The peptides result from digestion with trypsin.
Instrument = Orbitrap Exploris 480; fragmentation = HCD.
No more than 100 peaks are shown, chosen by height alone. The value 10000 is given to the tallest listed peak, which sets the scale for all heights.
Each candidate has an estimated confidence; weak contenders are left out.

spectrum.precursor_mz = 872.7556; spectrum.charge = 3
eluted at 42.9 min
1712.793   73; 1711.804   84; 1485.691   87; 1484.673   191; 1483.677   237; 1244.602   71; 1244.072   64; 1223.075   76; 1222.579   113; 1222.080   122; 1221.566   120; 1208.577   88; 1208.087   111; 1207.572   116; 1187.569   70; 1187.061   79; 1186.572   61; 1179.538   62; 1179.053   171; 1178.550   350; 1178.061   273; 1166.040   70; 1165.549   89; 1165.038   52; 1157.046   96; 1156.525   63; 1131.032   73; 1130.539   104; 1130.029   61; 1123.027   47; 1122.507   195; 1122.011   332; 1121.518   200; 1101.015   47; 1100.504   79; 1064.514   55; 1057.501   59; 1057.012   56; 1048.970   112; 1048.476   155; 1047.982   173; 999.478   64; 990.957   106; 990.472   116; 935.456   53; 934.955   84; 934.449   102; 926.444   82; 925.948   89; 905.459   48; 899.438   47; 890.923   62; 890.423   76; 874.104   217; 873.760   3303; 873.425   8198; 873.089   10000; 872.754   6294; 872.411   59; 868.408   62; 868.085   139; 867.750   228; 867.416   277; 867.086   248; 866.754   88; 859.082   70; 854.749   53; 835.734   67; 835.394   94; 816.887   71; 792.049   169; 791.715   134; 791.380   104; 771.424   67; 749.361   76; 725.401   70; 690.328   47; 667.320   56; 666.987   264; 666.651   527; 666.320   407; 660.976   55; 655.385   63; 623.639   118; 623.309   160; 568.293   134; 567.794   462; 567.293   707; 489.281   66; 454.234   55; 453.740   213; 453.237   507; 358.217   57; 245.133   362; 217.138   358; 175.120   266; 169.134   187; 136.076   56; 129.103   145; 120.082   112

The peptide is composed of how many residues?
Residue count: 21.

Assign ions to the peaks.
ion	m/z
y1	175.120
y4	489.281
y7	905.459
y7(2+)	453.237
y9(2+)	567.293
y11(2+)	690.328
y18(2+)	1130.029
y19(2+)	1186.572
y19(3+)	791.380
b2	245.133
b3	358.217
b6	749.361
b12	1483.677
b14	1711.804
b15(2+)	934.449
b17(2+)	1064.514
b18(2+)	1121.518
b19(2+)	1165.038
b20(2+)	1221.566
y13-17(2+)	816.887
y14-17(2+)	890.423
y16-17(2+)	990.472
y17-17(2+)	1047.982
y19-17(2+)	1178.061
b15-17(2+)	925.948
b16-18(2+)	990.957
b19-17(2+)	1156.525
a2	217.138
parent-18(3+)	866.754
parent-17(3+)	867.086
parent(3+)	872.754
imm. F	120.082
y7(2+)+i	453.740
y9(2+)+i	567.794
y9(2+)+2i	568.293
y19(3+)+i	791.715
y19(3+)+2i	792.049
parent-17(3+)+i	867.416
parent-17(3+)+2i	867.750
parent-17(3+)+3i	868.085
parent(3+)+i	873.089
parent(3+)+2i	873.425
parent(3+)+3i	873.760
y14-17(2+)+i	890.923
b15-17(2+)+i	926.444
b15(2+)+i	934.955
b15(2+)+2i	935.456
y17-17(2+)+i	1048.476
y17-17(2+)+2i	1048.970
b18(2+)+i	1122.011
b18(2+)+2i	1122.507
y18(2+)+i	1130.539
y18(2+)+2i	1131.032
b19(2+)+i	1165.549
b12+i	1484.673
b14+i	1712.793

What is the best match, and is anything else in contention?
1. LMLFDEAFNRMDIDRMENSLR: 99%